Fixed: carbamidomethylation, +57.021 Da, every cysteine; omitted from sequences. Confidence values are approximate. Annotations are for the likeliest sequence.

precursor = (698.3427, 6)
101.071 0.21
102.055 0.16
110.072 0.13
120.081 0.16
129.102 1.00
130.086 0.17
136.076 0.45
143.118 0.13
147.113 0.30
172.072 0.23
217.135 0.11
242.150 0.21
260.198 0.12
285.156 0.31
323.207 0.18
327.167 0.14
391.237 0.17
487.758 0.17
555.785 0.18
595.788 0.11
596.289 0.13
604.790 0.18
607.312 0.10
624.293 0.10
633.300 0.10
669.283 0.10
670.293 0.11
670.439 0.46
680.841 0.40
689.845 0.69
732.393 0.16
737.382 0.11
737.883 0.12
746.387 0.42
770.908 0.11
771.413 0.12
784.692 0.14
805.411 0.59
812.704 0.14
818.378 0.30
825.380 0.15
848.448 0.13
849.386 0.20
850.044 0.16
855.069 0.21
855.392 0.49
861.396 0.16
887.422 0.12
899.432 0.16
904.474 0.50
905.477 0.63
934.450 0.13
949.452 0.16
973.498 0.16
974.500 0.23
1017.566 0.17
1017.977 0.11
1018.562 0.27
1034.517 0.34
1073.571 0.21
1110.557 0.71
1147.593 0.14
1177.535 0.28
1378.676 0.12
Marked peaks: 129.10 is y(1)-H2O, 689.85 is b(13)^2+, 805.41 is y(7), 746.39 is b(14)^2+, 680.84 is b(13)-H2O^2+, 147.11 is y(1), 818.38 is y(21)^3+, 1177.54 is y(10), 101.07 is immonium Q, 604.79 is b(11)^2+, 323.21 is int KPP, 130.09 is y(1)-NH3, 391.24 is y(3), 102.06 is a(1), 120.08 is immonium F, 949.45 is y(16)^2+, 825.38 is y(14)^2+, 784.69 is y(20)^3+, 327.17 is b(3)-H2O, 110.07 is immonium H, 596.29 is b(11)-H2O^2+ isotope, 934.45 is y(8), 260.20 is y(2), 1378.68 is b(13), 737.88 is b(14)-NH3^2+, 1017.98 is y(17)^2+, 595.79 is b(11)-H2O^2+, 737.38 is b(14)-H2O^2+, 633.30 is y(16)^3+, 607.31 is y(5)
Matches:
* ESKPPKPADEEIGIIQTSTEHTFSEQKDQEPTTDMLK, probability 90%
Calculated monoisotopic mass: 4184.0107 Da
Bond coverage: 15 of 36
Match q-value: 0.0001
From protein: Microtubule-associated protein 2 (MAP2, P11137)
Order not fixed by the main ion series: E1-E11, I12-G13, I15-Q16, S18-E20, T22-F23, S24-K27, D28-Q29, P31-T32, T33-D34

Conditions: The sample was obtained from Homo sapiens. Conditions of this sample: material: brain tissue; clinical group: idiopathic Parkinson's disease. Protease: trypsin. Which instrument and fragmentation? Q Exactive HF and HCD.